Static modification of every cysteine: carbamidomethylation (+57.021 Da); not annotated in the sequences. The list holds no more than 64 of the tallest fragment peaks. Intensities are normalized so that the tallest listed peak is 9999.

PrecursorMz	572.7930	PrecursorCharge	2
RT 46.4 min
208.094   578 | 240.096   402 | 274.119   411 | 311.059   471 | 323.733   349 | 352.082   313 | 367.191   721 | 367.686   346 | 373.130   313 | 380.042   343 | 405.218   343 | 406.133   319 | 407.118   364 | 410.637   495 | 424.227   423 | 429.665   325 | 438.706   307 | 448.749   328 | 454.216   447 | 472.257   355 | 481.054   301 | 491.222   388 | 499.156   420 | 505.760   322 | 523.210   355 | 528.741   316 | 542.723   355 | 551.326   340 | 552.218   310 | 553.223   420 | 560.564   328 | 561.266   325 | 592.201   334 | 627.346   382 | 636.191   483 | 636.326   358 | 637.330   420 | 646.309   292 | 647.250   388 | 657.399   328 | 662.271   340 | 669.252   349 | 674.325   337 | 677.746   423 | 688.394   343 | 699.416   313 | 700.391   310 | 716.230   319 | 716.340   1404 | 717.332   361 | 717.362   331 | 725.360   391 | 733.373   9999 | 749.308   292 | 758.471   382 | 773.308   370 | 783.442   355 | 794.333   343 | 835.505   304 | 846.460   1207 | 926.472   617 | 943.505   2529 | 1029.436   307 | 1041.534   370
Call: NSPLPFQWR
ID confidence: 99%
Also possible: -
Molecular formula: C54H77N15O13
Intensity explained: 46%
Bond coverage: 4 of 8
Measured neutral mass: 1143.571 Da
Order not fixed by the main ion series: N1-S2, F6-R9
Peak annotations: 367.191 (y5 2+); 472.257 (y7 2+); 636.326 (y4); 716.340 (y5-NH3); 733.373 (y5); 846.460 (y6); 926.472 (y7-NH3); 943.505 (y7)

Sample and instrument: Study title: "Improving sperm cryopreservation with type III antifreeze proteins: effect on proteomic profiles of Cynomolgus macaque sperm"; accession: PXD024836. Experimental condition: organism: Macaca fascicularis; material: sperm. Enzyme used for proteolysis: trypsin. Acquired on timsTOF Pro.